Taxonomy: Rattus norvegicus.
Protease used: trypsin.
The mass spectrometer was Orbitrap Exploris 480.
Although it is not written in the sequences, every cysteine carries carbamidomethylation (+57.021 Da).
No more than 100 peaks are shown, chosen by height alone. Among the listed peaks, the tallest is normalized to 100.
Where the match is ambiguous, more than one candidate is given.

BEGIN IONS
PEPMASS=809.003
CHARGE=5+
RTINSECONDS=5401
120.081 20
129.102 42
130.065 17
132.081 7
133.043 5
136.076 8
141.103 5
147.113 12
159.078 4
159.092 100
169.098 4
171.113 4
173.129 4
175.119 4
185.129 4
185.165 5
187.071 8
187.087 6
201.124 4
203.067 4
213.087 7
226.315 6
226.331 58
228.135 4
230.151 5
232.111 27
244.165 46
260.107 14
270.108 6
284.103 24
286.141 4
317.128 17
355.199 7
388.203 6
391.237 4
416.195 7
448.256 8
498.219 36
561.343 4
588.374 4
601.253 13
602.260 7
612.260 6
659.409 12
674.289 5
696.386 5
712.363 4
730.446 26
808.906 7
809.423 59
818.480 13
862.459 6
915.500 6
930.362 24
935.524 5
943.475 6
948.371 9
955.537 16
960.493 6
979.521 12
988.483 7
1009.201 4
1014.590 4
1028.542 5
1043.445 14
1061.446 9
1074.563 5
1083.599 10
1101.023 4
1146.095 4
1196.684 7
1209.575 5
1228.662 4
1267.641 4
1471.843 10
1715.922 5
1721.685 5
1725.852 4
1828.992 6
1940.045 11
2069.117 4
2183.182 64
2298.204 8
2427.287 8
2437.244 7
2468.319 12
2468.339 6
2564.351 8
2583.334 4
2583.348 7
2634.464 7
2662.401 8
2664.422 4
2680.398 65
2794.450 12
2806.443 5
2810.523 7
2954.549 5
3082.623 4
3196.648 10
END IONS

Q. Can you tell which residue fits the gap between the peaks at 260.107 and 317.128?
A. The match is glycine (G): gap 57.021, residue mass 57.021.

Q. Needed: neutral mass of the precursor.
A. Multiplying (m/z − 1.00728) by 5 gives a neutral mass of 4039.979 Da.

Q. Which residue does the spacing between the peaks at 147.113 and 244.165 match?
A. The residue matching the gap of 97.052 is proline (P), residue mass 97.053.

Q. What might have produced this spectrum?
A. CVGVGESDGSIWNPDGIDPKELEDFKLQHGSILGFPK [confident, 99%]

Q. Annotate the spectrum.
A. 120.08 = imm F; 129.10 = y1-H2O; 133.04 = a1; 147.11 = y1; 159.08 = internal GE-CO; 159.09 = imm W; 171.11 = internal GI; 173.13 = internal SI-CO; 187.07 = internal GE; 201.12 = internal SI; 203.07 = internal SD; 213.09 = internal PD; 232.11 = a2; 244.17 = y2; 260.11 = b2; 270.11 = internal PDG; 286.14 = internal VGE; 317.13 = b3; 355.20 = internal PKE; 388.20 = a4; 391.24 = y3; 416.20 = b4; 448.26 = y4; 498.22 = internal PDGID; 561.34 = y5; 818.48 = y8; 930.36 = b10-H2O; 948.37 = b10; 955.54 = y9; 979.52 = y17++; 1043.45 = b11-H2O; 1061.45 = b11; 1083.60 = y10; 1196.68 = y11; 1471.84 = y13; 1715.92 = y15; 1828.99 = y16; 1940.05 = y17-H2O; 2069.12 = y18-NH3; 2183.18 = y19; 2298.20 = y20; 2468.32 = y22; 2583.35 = y23; 2662.40 = y24-H2O; 2680.40 = y24; 2794.45 = y25

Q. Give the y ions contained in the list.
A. y1, y2, y3, y4, y5, y8, y9, y10, y11, y13, y15, y16, y17, y19, y20, y22, y23, y24 and y25.

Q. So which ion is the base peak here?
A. That peak, m/z 159.092, is imm W: the immonium ion of tryptophan.